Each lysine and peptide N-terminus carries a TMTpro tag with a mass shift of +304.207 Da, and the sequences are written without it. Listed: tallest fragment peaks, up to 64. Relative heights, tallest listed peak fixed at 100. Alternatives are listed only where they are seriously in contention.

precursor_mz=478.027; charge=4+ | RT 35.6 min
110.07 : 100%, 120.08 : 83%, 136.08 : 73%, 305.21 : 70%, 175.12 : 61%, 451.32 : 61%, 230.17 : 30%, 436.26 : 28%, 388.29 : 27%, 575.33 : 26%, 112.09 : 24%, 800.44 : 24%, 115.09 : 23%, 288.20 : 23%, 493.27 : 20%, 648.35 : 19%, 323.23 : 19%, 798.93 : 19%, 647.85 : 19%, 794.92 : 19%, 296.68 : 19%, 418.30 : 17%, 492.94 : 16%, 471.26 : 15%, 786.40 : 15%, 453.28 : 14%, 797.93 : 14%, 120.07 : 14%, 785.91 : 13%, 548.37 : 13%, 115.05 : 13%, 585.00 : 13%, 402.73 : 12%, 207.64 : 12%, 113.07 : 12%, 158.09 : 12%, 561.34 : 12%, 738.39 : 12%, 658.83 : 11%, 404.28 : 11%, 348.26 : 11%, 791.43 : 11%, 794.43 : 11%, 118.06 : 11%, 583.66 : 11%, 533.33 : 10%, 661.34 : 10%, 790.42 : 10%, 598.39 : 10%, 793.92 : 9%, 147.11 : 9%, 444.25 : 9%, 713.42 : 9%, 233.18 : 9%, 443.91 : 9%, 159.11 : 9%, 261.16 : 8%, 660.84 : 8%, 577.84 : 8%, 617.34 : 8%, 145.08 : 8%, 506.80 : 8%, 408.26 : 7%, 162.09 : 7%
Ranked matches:
#1 MRYVSVRDFK (high, 99%)
PTMs: only the fixed ones | Molecular formula: C74[13C]14H143N19[15N]4O21S | Monoisotopic mass: 1908.0901 Da | Intensity explained: 38% | Taxon: Homo sapiens | Order not shown by the fragments: V4-S5, V6-R7
Interpreted peaks:
112.09	imm(R-17)
120.08	imm(F)
136.08	imm(Y)
296.68	b2^2
305.21	whole tag
408.26	a1
436.26	b1
451.32	y1
471.26	b5^2
575.33	b2-17
577.84	y7^2
598.39	y2
647.85	b8-17^2
648.35	b8-17^2 iso1
713.42	y3
738.39	b3-17

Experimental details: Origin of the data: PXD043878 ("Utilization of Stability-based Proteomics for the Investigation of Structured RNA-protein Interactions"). The origin of the sample is Homo sapiens. The protease used was trypsin. Acquisition: HCD on Orbitrap Exploris 480.